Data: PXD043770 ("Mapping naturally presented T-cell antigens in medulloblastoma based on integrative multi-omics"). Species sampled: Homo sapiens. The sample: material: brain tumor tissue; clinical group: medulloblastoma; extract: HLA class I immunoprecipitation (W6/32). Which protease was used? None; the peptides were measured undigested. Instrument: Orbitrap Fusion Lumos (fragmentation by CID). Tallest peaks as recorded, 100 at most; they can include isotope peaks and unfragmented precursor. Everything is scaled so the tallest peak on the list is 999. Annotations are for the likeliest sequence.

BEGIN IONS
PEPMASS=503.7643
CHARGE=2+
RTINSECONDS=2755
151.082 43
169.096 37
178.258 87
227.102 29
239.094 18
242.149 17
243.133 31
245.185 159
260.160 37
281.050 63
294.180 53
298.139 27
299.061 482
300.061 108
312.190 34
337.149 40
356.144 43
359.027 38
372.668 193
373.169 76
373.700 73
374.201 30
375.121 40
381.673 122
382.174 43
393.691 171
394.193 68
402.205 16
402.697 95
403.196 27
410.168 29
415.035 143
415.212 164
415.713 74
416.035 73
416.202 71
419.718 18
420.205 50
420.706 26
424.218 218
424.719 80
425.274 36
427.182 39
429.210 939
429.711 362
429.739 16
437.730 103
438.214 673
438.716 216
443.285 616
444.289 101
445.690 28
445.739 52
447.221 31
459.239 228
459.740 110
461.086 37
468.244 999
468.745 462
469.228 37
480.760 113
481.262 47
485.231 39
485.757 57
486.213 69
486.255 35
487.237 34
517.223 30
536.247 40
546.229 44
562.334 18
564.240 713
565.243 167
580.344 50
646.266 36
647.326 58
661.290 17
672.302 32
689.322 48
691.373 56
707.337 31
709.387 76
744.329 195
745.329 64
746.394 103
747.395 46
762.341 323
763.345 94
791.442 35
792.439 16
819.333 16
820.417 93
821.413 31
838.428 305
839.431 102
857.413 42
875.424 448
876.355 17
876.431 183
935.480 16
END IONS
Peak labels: y2 (245.19), y4 (443.29), y5 (580.34), y6 (709.39), y7 (838.43), y7++ (419.72), y8 (935.48), y8++ (468.24), b2 (169.10), b3 (298.14), b4 (427.18), b5 (564.24), b6 (661.29), b7 (762.34), b7++ (381.67), b8 (875.42), b8++ (438.21), y4-H2O (425.27), y5-H2O (562.33), y6-H2O (691.37), y7-H2O (820.42), y8-H2O++ (459.24), b5-H2O (546.23), b7-H2O (744.33), b7-H2O++ (372.67), b8-H2O (857.41), b8-H2O++ (429.21), a5 (536.25), int(PE) (227.10), int(PTL-H2O) (294.18), int(PTL) (312.19), int(PEE) (356.14), b7-H2O++ iso1 (373.17), b7++ iso1 (382.17), b8-H2O++ iso1 (429.71), b8++ iso1 (438.72), y4 iso1 (444.29), y8-H2O++ iso1 (459.74), y8++ iso1 (468.75), b5 iso1 (565.24), b7-H2O iso1 (745.33), b7 iso1 (763.35), y7-H2O iso1 (821.41), y7 iso1 (839.43), b8 iso1 (876.43)
Proposed sequence: APEEHPTLL, probability 99%
Elemental formula: C45H71N11O15
Calculated mass: 1005.5131 Da
Precursor error: +0.9 ppm
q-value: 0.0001